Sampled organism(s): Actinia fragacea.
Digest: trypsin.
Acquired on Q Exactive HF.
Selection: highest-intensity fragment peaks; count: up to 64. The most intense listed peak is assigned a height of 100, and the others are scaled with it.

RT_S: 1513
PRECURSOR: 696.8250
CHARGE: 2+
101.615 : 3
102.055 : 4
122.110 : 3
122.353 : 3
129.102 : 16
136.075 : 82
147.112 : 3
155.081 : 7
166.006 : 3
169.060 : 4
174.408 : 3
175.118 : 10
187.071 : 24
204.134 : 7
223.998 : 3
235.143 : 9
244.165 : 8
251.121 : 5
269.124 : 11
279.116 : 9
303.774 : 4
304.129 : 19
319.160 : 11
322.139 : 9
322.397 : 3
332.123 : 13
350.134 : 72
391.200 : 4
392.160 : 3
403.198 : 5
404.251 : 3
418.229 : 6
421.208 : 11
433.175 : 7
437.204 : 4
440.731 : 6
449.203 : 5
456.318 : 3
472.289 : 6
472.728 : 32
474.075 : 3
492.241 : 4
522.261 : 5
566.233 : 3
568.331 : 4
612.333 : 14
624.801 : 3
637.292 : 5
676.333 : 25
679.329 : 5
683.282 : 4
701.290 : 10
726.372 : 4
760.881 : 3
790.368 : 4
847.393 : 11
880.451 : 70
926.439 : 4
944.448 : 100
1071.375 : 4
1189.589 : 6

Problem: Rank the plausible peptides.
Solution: {"EGYVPGNPSTM[+15.9949]PK": "near certain"}

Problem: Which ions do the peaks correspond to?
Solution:
* 147.112 = y1
* 244.165 = y2
* 391.200 = y3
* 676.333 = y6
* 790.368 = y7
* 847.393 = y8
* 944.448 = y9
* 472.728 = y9++
* 522.261 = y10++
* 187.071 = b2
* 350.134 = b3
* 449.203 = b4
* 129.102 = y1-H2O
* 612.333 = y6-CH4SO
* 726.372 = y7-CH4SO
* 880.451 = y9-CH4SO
* 926.439 = y9-H2O
* 440.731 = y9-CH4SO++
* 169.060 = b2-H2O
* 332.123 = b3-H2O
* 102.055 = a1
* 322.139 = a3
* 421.208 = a4
* 155.081 = PG internal
* 269.124 = PGN internal
* 433.175 = PSTM[+15.9949] internal
* 136.075 = immonium Y

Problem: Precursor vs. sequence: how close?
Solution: The m/z calculates to 696.8268, so the error is -2.6 ppm.

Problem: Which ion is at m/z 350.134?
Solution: The peak at m/z 350.134 is the ion b3, which here means the first 3 residues (EGY), charge 1+.

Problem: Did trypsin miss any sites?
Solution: No.

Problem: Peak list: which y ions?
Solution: y1, y2, y3, y6, y7, y8, y9 and y10.